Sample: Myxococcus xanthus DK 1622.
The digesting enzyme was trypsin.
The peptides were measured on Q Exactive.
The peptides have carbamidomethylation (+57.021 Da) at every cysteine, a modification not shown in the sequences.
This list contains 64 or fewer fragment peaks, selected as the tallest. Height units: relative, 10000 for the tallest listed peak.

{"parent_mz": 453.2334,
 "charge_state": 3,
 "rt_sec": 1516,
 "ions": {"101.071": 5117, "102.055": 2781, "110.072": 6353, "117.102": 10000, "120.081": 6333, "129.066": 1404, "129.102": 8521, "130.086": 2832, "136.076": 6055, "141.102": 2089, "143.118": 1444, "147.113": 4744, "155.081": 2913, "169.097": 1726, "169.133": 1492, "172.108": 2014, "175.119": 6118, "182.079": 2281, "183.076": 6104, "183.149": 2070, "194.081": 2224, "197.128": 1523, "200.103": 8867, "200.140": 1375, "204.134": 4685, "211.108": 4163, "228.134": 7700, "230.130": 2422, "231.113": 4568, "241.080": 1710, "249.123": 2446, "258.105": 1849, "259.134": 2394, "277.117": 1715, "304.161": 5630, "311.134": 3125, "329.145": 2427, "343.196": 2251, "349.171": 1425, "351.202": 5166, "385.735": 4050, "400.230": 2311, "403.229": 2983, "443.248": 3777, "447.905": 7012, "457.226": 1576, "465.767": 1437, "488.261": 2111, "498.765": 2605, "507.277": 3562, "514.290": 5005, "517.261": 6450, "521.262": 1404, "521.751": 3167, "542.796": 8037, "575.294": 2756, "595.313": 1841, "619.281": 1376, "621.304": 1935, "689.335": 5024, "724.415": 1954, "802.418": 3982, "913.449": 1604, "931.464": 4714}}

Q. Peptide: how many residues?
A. Length: 12 residues.

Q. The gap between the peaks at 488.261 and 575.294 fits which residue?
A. gap=87.033; residue=serine (S); residue mass=87.032

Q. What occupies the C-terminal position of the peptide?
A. That is lysine (K).

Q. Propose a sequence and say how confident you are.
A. VQAQELNSHFGK (99%)

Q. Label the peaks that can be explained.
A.
y1 147.113
y2 204.134
y3 351.202
y4 488.261
y5 575.294
y6 689.335
y7 802.418
y8 931.464
b2 228.134
y1-H2O 129.102
y1-NH3 130.086
y8-H2O 913.449
y8-H2O^2+ 457.226
y9-H2O^2+ 521.262
y9-NH3^2+ 521.751
y11-NH3^2+ 621.304
b2-NH3 211.108
a2 200.140
int(AQE-H2O) 311.134
int(AQE) 329.145
Q immonium 101.071
E immonium 102.055
H immonium 110.072
F immonium 120.081

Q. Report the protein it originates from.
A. Lipoprotein (MXAN_2188, Q1DAB2), residues 306 to 317.